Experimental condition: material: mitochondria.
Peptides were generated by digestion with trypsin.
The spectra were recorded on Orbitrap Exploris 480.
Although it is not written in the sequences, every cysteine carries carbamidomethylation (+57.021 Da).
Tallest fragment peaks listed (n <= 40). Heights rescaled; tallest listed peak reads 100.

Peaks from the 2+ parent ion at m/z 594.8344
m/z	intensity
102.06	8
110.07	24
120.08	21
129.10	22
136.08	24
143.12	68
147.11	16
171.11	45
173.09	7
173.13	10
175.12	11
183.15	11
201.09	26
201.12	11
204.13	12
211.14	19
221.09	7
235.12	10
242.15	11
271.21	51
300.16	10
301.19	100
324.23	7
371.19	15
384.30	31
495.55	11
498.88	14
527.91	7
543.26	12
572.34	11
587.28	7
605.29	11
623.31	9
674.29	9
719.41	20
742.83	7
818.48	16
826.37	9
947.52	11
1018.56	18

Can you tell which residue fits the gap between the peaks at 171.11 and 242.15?
They sit 71.04 apart, and that matches alanine (A) (residue mass 71.04).

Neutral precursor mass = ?
Neutral mass = 2 × (m/z − 1.00728) = 1187.654 Da.

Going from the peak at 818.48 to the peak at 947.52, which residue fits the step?
The distance between the peaks is 129.04, which fits the residue mass of glutamate (E), 129.04.

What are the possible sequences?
{"AVAEVFTGIPGK": "99%"}

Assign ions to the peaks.
301.19 y3 | 143.12 a2 | 171.11 b2 | 201.09 int(AE) | 129.10 y1-H2O | 120.08 immonium F | 719.41 y7 | 211.14 int(IP) | 1018.56 y10 | 818.48 y8 | 147.11 y1 | 371.19 b4 | 204.13 y2 | 242.15 b3 | 572.34 y6 | 947.52 y9 | 183.15 int(IP-CO) | 300.16 int(VAE) | 102.06 immonium E | 173.09 int(AE-CO)

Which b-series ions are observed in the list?
b2, b3 and b4.

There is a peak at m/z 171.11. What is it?
Identity of m/z 171.11: b2 - the first 2 residues (AV), charge 1+.